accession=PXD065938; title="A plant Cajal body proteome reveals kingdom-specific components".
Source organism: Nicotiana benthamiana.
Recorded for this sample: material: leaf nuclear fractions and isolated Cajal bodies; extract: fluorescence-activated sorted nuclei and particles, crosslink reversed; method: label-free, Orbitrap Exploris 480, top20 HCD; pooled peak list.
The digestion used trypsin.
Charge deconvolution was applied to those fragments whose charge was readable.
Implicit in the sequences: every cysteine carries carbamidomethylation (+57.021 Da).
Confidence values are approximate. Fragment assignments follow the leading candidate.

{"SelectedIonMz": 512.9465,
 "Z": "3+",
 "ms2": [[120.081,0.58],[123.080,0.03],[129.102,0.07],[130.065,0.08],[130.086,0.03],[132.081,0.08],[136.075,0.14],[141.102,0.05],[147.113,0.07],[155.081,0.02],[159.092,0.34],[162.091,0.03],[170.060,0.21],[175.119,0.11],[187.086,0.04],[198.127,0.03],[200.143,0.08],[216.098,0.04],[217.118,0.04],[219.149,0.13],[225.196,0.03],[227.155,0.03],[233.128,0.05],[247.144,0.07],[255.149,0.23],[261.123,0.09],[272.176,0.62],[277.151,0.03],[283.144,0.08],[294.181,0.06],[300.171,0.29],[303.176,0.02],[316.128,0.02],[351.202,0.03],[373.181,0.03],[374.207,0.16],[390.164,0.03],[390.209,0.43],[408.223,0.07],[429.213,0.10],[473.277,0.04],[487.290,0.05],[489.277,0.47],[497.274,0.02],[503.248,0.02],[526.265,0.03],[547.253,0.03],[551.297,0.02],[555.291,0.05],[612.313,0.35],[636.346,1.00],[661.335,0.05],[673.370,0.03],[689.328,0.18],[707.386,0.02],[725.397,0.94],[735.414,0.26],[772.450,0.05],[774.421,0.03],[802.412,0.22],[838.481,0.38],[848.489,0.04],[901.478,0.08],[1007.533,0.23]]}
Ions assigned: 636.346 y5, 272.176 a2, 120.081 immonium F, 489.277 y4, 390.209 y3, 159.092 immonium W, 300.171 b2, 735.414 y6, 802.412 b6, 689.328 b5, 374.207 internal PYL, 136.075 immonium Y, 219.149 internal VF-CO, 175.119 y1, 429.213 b3, 261.123 internal PY, 901.478 b7, 247.144 internal VF, 661.335 a5, 233.128 internal PY-CO, 216.098 internal SQ, 473.277 internal PYLV, 526.265 b4, 774.421 a6, 373.181 y3-NH3, 390.164 internal EPY, 303.176 y2, 316.128 internal WE, 503.248 internal EPYL, 497.274 y8-H2O++
Assignment: IWEPYLVFVSQR
Confidence: secure, 98%
Elemental formula: C75H109N17O18; Theoretical neutral mass: 1535.8136 Da; Mass error: +2.6 ppm; Intensity explained: 61%; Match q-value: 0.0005; Observed mass: 1535.818 Da; Stretches of unproven order: I1-W2